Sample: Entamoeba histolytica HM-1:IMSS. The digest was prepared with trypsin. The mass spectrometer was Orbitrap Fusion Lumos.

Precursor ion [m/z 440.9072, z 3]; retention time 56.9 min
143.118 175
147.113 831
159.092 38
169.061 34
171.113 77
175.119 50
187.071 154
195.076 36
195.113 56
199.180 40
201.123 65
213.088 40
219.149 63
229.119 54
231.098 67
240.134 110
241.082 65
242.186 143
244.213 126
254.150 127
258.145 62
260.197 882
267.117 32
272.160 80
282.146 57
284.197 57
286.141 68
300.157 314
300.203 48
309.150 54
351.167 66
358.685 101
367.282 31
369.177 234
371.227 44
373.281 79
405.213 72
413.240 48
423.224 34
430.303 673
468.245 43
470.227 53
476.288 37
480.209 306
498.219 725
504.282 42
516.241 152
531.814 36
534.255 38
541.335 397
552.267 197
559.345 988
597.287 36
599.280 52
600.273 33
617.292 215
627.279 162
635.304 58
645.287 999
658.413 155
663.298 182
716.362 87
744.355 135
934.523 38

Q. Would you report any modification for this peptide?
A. Nope.

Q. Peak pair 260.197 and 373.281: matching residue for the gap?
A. Gap 113.084: leucine or isoleucine (L/I), residue mass 113.084.

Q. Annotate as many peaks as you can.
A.
mz,ion
147.11,y1
260.20,y2
373.28,y3
430.30,y4
559.35,y5
658.41,y6
934.52,y8
531.81,y9++
663.30,b5
242.19,y2-H2O
541.34,y5-H2O
241.08,b2-H2O
369.18,b3-H2O
498.22,b4-H2O
645.29,b5-H2O
744.36,b6-H2O
231.10,a2
635.30,a5
143.12,int GI-CO
169.06,int EG-H2O
171.11,int GI
187.07,int EG
201.12,int VE-CO
229.12,int VE
240.13,int EK-H2O
258.15,int EK
282.15,int EGI-H2O
284.20,int GIL
286.14,int VEG
300.16,int EGI
405.21,int KEF
413.24,int EGIL
504.28,int KEFV
534.26,int EKEF

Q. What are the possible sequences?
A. EEKEFVEGILK
Certainty: secure

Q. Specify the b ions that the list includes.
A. b5.